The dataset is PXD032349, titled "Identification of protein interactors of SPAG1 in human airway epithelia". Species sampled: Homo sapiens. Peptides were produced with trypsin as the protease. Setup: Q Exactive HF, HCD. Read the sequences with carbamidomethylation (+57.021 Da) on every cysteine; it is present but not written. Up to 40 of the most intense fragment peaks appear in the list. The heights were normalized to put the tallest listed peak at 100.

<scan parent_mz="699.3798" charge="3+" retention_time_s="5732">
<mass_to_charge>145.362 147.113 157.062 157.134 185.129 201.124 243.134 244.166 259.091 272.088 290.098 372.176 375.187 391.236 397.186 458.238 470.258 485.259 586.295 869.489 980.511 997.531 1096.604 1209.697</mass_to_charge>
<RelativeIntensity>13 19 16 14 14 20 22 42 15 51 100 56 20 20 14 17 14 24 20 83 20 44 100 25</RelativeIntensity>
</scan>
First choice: SSDILEELIVQGIIQSHSK (prob. 90%)
Modified residues: none; Chemical formula: C91H154N24O32; Calculated monoisotopic mass: 2095.1161 Da; Precursor mass error: +0.7 ppm; Cleavages seen: 8 of 18; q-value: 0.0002; Source protein: Stathmin domain-containing protein 1 (STMND1, H3BQB6); Species: Homo sapiens; Precursor neutral mass: 2095.118 Da
Labelled peaks:
mz,ion
147.113,y1
458.238,y4
586.295,y5
869.489,y8
997.531,y9
1096.604,y10
1209.697,y11
290.098,b3
980.511,y9-NH3
157.062,b2-H2O
272.088,b3-H2O
243.134,internal LE
259.091,internal EE
372.176,internal LEE
485.259,internal ILEE